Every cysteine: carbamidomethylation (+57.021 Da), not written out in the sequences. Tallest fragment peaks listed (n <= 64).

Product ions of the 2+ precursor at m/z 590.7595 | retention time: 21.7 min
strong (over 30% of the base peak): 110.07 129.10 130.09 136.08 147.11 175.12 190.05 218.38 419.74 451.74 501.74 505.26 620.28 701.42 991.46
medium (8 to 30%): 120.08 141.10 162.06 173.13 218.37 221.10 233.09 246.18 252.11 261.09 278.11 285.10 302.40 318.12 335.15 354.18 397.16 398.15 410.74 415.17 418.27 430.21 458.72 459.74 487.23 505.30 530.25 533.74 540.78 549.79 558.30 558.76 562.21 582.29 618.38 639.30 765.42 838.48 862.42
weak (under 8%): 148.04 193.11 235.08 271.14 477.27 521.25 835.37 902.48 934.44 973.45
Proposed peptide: [+42.0106]-M[+15.9949]EK[+114.0429]DGLCR, probability 99%
Chemical formula: C45H77N15O18S2 | Calculated monoisotopic mass: 1179.5012 Da | Bond coverage: 6 of 7 | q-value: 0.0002 | From protein: Cyclin-dependent kinase 6 (CDK6, Q00534) | Protein positions: 1-8 | Species: Homo sapiens | Observed mass: 1179.504 Da
Annotated peaks: 162.06 a1, 175.12 y1, 190.05 b1, 318.12 y2-NH3, 335.15 y2, 415.17 b6-NH3++, 487.23 y7-H2O++, 505.26 y4, 558.76 precursor-CH4SO++, 620.28 y5, 862.42 y6, 973.45 y7-H2O, 991.46 y7
Probable co-eluting peptide: YNHM[+15.9949]LSATVK/2 at m/z 590.30, with 147.11 y1, 246.18 y2, 278.11 b2, 418.27 y4, 505.30 y5, 562.21 b4, 618.38 y6, 765.42 y7, 902.48 y8

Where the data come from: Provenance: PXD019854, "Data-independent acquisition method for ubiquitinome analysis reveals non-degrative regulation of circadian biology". Sampled organism(s): Homo sapiens. Proteins were digested with trypsin. These are HCD spectra acquired on Q Exactive.